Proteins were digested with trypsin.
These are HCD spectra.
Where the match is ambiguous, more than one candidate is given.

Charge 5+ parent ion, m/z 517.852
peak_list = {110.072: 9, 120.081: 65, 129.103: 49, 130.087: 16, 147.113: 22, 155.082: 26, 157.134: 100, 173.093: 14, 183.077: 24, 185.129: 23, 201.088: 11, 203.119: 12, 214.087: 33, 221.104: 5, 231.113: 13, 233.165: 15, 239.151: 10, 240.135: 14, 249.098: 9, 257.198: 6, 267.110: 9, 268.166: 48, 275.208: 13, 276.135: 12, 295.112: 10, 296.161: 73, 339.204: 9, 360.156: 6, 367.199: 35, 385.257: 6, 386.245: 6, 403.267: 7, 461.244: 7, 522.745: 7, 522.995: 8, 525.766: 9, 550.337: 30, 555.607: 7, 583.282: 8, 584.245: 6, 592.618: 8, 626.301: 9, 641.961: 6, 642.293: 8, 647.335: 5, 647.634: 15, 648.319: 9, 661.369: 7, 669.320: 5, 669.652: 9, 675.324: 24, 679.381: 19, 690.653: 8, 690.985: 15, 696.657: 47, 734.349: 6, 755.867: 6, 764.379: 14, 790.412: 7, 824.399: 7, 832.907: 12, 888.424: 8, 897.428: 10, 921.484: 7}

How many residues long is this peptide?
Residues: 21.

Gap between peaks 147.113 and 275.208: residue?
Taking the difference yields 128.095, in agreement with lysine (K), residue mass 128.095.

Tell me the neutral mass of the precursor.
Taking the proton mass 1.00728 off the m/z and then multiplying by 5 gives 2584.224 Da.

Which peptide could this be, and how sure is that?
EAIAIFM[+15.9949]EHSFKDENQEFQKK (near certain)

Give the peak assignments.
{"int. AI-CO": 157.134, "b3-H2O": 296.161, "immonium F": 120.081, "y1-H2O": 129.103, "y16^3+": 696.657, "b4-H2O": 367.199, "y4": 550.337, "b2-H2O": 183.077, "int. AI": 185.129, "y1": 147.113, "y5": 679.381, "y1-NH3": 130.087, "y15^3+": 647.634, "y12^2+": 764.379, "a2": 173.093, "y2": 275.208, "int. FQ": 276.135, "y13^2+": 832.907, "b2": 201.088, "int. FM[+15.9949]": 295.112, "y14^2+": 897.428, "int. EH": 267.110, "y8^2+": 525.766, "immonium H": 110.072, "int. EH-H2O": 249.098, "y14-H2O^2+": 888.424, "y9^2+": 583.282, "y7": 921.484, "y6-NH3": 790.412, "y13^3+": 555.607, "y3": 403.267, "y7^2+": 461.244, "y5-H2O": 661.369, "y13-NH3^2+": 824.399, "y17^3+": 734.349, "y2-H2O": 257.198, "y3-H2O": 385.257, "y12-NH3^2+": 755.867, "y3-NH3": 386.245}

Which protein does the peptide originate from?
Guanylate-binding protein 6 (GBP6, Q6ZN66), residues 362 to 382.

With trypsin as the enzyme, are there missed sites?
After K12 and K20; 2 in total.

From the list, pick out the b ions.
b2.